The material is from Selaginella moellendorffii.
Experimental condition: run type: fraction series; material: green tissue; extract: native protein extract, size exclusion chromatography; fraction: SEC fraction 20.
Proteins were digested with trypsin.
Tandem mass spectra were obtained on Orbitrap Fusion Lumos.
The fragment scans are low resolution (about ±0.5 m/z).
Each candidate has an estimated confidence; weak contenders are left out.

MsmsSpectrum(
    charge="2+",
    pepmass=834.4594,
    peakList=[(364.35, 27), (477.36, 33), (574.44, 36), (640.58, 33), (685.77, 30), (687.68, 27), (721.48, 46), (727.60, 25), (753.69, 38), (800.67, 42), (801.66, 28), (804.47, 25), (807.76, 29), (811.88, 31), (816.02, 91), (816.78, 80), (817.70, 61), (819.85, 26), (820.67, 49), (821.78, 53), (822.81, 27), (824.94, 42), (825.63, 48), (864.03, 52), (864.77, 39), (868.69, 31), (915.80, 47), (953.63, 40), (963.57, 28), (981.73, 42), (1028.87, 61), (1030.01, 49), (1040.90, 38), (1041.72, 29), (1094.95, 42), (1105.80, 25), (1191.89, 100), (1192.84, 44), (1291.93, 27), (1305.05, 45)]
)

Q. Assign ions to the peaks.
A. 574.44 is y5, 687.68 is y6 +L, 800.67 is y7 +L, 915.80 is y8 +D, 1028.87 is y9 +I, 1191.89 is y10 +Y, 1305.05 is y11 +L, 364.35 is b3 +(+42.01)-ALH, 477.36 is b4 +L, 640.58 is b5 +Y, 753.69 is b6 +I, 868.69 is b7 +D, 981.73 is b8 +L, 1094.95 is b9 +L, 963.57 is b8-H2O, 1291.93 is b11-H2O, 825.63 is precursor-H2O^2, 801.66 is y7 M+1, 1030.01 is y9 M+1, 1192.84 is y10 M+1

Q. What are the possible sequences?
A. (+42.01)-ALHLYIDLLSQPSR - 0.99

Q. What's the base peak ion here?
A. That's y10 at m/z 1191.89, in other words the last 10 residues (YIDLLSQPSR), charge 1+.